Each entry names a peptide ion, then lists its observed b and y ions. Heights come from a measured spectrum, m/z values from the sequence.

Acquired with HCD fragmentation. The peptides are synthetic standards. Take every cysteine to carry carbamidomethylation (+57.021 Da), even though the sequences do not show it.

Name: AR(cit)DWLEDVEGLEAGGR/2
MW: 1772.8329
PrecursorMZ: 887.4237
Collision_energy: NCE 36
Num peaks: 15
175.119 30 y1
229.130 15 b2
289.162 16 y3
344.156 27 b3
360.199 34 y4
489.242 19 y5
530.236 6 b4
659.347 56 y7
788.390 56 y8
887.458 67 y9
1002.485 56 y10
1131.528 100 y11
1244.612 51 y12
1430.691 21 y13
1545.718 26 y14

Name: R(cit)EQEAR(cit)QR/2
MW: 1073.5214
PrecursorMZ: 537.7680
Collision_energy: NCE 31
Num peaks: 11
175.119 22 y1
287.135 27 b2
303.178 73 y2
394.704 25 y6 2+
460.263 42 y3
531.300 70 y4
660.342 100 y5
772.358 4 b6
788.401 92 y6
900.417 5 b7
917.444 22 y7

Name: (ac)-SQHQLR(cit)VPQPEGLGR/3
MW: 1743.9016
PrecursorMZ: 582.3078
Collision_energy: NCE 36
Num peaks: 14
175.119 9 y1
232.140 2 y2
314.674 4 y6 2+
395.167 11 b3
397.201 3 b6 2+
402.246 21 y4
523.226 34 b4
531.289 4 y5
628.341 100 y6
636.310 34 b5
756.400 2 y7
793.395 8 b6
853.453 47 y8
892.464 4 b7

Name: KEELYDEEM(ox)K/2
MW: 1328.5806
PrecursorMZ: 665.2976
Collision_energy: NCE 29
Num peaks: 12
147.113 33 y1
258.145 25 b2
294.148 28 y2
500.271 17 b4
552.233 19 y4
667.260 30 y5
778.362 31 b6
830.324 54 y6
943.408 23 y7
1036.447 34 b8
1072.450 89 y8
1201.493 100 y9

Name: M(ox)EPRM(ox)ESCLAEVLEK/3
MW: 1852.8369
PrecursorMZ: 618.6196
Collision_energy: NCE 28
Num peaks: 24
147.113 6 y1
276.155 7 y2
277.085 15 b2
389.239 7 y3
401.239 2 y7 2+
403.662 5 b6 2+
447.178 8 b7 2+
481.255 2 y8 2+
488.308 9 y4
527.194 12 b8 2+
530.239 4 b4
583.736 6 b9 2+
617.350 16 y5
619.254 6 b10 2+
683.775 8 b11 2+
688.388 46 y6
789.387 100 y13 2+
801.472 22 y7
806.317 3 b6
853.908 5 y14 2+
893.349 6 b7
961.502 11 y8
1048.534 4 y9
1053.380 7 b8

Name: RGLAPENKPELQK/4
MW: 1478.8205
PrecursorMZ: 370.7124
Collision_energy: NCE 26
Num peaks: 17
147.113 9 y1
214.130 8 b2
275.171 3 y2
307.679 4 y5 2+
327.214 100 b3
361.533 66 y9 3+
371.727 1 y6 2+
388.255 5 y3
398.251 55 b4
428.748 8 y7 2+
493.269 8 y8 2+
517.298 1 y4
541.796 40 y9 2+
614.351 26 y5
742.446 3 y6
856.489 9 y7
985.531 4 y8

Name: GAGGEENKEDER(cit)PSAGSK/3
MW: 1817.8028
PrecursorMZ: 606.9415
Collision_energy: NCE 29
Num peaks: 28
129.066 25 b2
186.087 7 b3
234.145 2 y2
243.109 5 b4
273.648 23 y6 2+
291.166 4 y3
352.190 3 y7 2+
362.203 5 y4
372.151 3 b5
449.235 5 y5
474.225 1 y9 2+
494.204 4 b10 2+
546.288 100 y6
558.726 4 b11 2+
602.794 2 y11 2+
637.268 3 b12 2+
659.815 8 y12 2+
703.373 6 y7
724.337 12 y13 2+
788.858 7 y14 2+
817.369 11 y15 2+
832.416 2 y8
845.879 48 y16 2+
872.374 3 b9
947.443 2 y9
987.401 8 b10
1076.485 1 y10
1116.444 6 b11

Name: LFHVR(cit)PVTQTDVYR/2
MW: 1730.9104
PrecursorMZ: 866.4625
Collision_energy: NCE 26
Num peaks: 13
175.119 5 y1
338.182 1 y2
398.219 40 b3
437.251 6 y3
497.287 37 b4
653.325 4 y5
654.372 18 b5
736.386 41 y12 2+
809.920 2 y13 2+
882.432 4 y7
1078.553 100 y9
1235.638 25 y10
1334.706 10 y11

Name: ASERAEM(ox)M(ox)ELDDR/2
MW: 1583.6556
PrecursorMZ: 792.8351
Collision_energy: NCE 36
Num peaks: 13
159.076 1 b2
175.119 42 y1
290.146 100 y2
405.173 4 y3
444.220 6 b4
515.257 2 b5
518.257 10 y4
644.300 11 b6
647.299 4 y5
791.335 2 b7
794.335 2 y6
1067.413 2 b9
1295.524 3 b11

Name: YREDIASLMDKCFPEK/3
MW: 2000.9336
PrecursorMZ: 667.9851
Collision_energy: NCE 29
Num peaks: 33
147.113 42 y1
276.155 15 y2
282.624 2 b4 2+
373.208 79 y3
374.685 4 b6 2+
404.705 41 y6 2+
418.201 15 b7 2+
462.218 22 y7 2+
474.743 3 b8 2+
520.277 22 y4
527.738 39 y8 2+
564.241 35 b4
584.280 26 y9 2+
627.797 24 y10 2+
663.315 16 y11 2+
677.325 42 b5
680.307 49 y5
719.857 11 y12 2+
741.839 34 b12 2+
748.362 52 b6
808.402 33 y6
815.374 50 b13 2+
835.394 100 b7
841.892 11 y14 2+
863.900 3 b14 2+
923.429 96 y7
928.421 38 b15 2+
948.479 80 b8
1054.470 74 y8
1079.519 29 b9
1167.554 11 y9
1194.546 33 b10
1254.586 16 y10